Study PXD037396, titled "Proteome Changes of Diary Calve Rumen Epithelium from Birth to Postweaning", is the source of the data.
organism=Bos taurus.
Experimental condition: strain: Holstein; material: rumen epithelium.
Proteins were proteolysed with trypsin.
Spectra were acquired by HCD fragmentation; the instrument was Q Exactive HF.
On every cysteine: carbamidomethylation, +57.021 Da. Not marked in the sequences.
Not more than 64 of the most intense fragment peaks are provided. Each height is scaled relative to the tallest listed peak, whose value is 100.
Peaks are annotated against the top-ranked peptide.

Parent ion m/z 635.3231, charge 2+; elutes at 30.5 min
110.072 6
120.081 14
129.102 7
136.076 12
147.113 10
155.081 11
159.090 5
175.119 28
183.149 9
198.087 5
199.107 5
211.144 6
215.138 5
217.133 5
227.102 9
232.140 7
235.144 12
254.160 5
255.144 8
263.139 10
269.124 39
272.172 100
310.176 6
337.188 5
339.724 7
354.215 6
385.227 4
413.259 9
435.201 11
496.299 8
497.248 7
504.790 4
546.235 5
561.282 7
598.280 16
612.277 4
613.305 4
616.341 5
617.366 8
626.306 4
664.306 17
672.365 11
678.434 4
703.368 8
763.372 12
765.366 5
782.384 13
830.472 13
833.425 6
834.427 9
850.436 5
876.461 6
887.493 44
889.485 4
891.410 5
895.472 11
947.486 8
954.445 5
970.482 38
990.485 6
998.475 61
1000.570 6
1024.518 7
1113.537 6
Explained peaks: {"175.119": "y1+", "497.248": "y4+", "612.277": "y5+", "782.384": "y7+", "895.472": "y8+", "1024.518": "y9+", "561.282": "y10++", "765.366": "y7-NH3+", "217.133": "a2+", "626.306": "p-NH3++", "110.072": "H immonium", "120.081": "F immonium"}
Candidates, best first: {"FPELGLDGHQR selected as M+1": "80%", "anything else": "20%"}
Measured neutral mass: 1268.632 Da (M+1 peak)